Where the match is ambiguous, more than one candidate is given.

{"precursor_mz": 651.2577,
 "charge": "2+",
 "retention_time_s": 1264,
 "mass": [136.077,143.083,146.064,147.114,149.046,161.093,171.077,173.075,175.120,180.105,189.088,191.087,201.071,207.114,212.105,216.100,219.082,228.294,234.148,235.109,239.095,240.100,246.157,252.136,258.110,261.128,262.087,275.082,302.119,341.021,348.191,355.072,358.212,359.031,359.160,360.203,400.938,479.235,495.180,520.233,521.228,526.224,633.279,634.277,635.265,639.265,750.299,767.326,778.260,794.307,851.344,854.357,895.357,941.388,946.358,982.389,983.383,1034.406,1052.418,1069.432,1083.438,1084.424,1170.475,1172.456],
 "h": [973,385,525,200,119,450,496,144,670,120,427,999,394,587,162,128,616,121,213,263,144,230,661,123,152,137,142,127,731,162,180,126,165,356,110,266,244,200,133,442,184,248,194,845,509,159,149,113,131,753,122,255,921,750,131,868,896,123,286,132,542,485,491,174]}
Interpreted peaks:
* 175.120 = y(1) +R
* 246.157 = y(2) +A
* 360.203 = y(3) +N
* 520.233 = y(4) +C[+57.0215]
* 634.277 = y(5) +N
* 794.307 = y(6) +C[+57.0215]
* 895.357 = y(7) +T
* 982.389 = y(8) +S
* 1083.438 = y(9) +T
* 1170.475 = y(10) +S
* 219.082 = b(2) +MS
* 201.071 = b(2)-H2O
* 302.119 = b(3)-H2O
* 191.087 = a(2)
* 161.093 = int(ST-CO)
* 171.077 = int(ST-H2O)
* 189.088 = int(ST)
* 262.087 = int(TC[+57.0215])
* 275.082 = int(C[+57.0215]N)
Possible sequences:
1. MSTSTC[+57.0215]NC[+57.0215]NAR (confidence 99%)
Monoisotopic mass: 1300.4958 Da
Mass error: +3.8 ppm
Share of listed intensity explained: 49%
Bonds covered: 10 of 10
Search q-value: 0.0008
Neutral mass: 1300.501 Da
Order not fixed by the main ion series: none

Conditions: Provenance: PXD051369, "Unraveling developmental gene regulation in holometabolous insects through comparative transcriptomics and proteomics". In terms of species, the sample is from Bombyx mori. The sample: material: whole animal; time: egg, freshly laid (white); stage: egg. The sample was digested using trypsin. The spectra come from Orbitrap Exploris 480, and fragmentation was by HCD.